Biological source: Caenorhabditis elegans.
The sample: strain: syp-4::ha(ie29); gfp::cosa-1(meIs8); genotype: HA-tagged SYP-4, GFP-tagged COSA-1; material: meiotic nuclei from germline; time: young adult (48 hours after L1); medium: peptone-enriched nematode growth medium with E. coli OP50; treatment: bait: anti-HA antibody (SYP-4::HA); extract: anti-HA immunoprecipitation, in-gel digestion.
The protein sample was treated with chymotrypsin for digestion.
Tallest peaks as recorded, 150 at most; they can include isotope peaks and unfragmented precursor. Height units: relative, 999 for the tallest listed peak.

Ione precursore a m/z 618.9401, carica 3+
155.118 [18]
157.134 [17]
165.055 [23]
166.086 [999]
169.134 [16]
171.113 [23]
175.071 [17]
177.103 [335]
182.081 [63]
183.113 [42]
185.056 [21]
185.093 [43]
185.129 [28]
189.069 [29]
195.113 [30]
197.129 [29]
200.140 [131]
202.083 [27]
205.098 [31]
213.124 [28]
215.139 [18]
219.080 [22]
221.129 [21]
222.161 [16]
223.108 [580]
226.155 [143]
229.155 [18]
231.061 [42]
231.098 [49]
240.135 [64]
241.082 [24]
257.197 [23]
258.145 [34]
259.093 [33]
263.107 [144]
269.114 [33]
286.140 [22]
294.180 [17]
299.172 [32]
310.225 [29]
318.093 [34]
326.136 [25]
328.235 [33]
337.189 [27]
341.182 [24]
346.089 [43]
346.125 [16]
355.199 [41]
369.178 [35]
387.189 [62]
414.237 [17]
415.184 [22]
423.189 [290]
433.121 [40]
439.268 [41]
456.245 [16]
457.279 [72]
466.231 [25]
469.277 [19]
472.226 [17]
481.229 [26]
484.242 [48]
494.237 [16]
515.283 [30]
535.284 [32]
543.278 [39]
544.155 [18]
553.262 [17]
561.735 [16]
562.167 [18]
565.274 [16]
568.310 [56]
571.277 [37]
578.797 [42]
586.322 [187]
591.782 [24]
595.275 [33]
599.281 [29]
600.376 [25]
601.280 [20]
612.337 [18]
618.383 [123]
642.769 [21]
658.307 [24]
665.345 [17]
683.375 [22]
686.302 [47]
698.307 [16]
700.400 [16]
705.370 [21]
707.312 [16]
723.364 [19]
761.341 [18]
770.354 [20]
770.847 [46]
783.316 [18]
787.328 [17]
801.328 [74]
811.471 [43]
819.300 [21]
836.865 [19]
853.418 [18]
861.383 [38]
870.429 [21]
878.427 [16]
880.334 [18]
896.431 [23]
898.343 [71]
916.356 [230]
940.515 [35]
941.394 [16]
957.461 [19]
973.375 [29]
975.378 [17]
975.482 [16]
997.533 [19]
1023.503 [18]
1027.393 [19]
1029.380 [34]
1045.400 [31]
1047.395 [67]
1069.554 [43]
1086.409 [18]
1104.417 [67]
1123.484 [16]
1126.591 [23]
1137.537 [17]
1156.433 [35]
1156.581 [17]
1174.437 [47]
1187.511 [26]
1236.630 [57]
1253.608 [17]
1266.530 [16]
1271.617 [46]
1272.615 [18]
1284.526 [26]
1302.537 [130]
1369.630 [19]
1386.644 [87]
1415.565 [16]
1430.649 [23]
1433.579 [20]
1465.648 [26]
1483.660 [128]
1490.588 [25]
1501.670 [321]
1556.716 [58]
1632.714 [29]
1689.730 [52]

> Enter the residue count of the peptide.
16 residues.

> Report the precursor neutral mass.
It is 1853.798 Da, since (m/z − 1.00728) × 3 gives that value.

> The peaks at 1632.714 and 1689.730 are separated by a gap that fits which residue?
Measured gap 57.016 versus residue mass 57.021: a match to glycine (G).

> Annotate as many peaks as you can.
166.086 -> y1 +F, 223.108 -> y2 +G, 200.140 -> b2 +AK, 328.235 -> b3 +K, 457.279 -> b4 +E, 586.322 -> b5 +E, 683.375 -> b6 +P, 811.471 -> b7 +K, 940.515 -> b8 +E, 1069.554 -> b9 +E, 535.284 -> b9(2+), 1156.581 -> b10 +S, 578.797 -> b10(2+), 1271.617 -> b11 +D, 1386.644 -> b12 +D, 1501.670 -> b13 +D, 1632.714 -> b14 +M, 1689.730 -> b15 +G, 205.098 -> y2-H2O, 183.113 -> b2-NH3, 310.225 -> b3-H2O, 439.268 -> b4-H2O, 568.310 -> b5-H2O, 1253.608 -> b11-H2O, 1369.630 -> b12-NH3, 1483.660 -> b13-H2O, 836.865 -> b15-NH3(2+), 189.069 -> internal-MG, 226.155 -> internal-PK, 231.061 -> internal-DD, 231.098 -> internal-EE-CO, 240.135 -> internal-KE-H2O, 241.082 -> internal-EE-H2O, 257.197 -> internal-KK, 258.145 -> internal-KE, 259.093 -> internal-EE, 318.093 -> internal-SDD, 337.189 -> internal-EPK-H2O, 346.089 -> internal-DDD, 346.125 -> internal-EES, 355.199 -> internal-EPK, 369.178 -> internal-KEE-H2O, 387.189 -> internal-KEE, 433.121 -> internal-SDDD, 484.242 -> internal-KEEP, 515.283 -> internal-KKEE, 571.277 -> internal-PKEES, 686.302 -> internal-PKEESD, 1272.615 -> b11 isotope

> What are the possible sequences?
1. AKKEEPKEESDDDMGF 99%

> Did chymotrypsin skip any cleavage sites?
None.

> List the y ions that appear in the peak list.
y1 and y2.

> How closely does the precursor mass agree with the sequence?
We calculate m/z 618.9403, so the error is -0.2 ppm.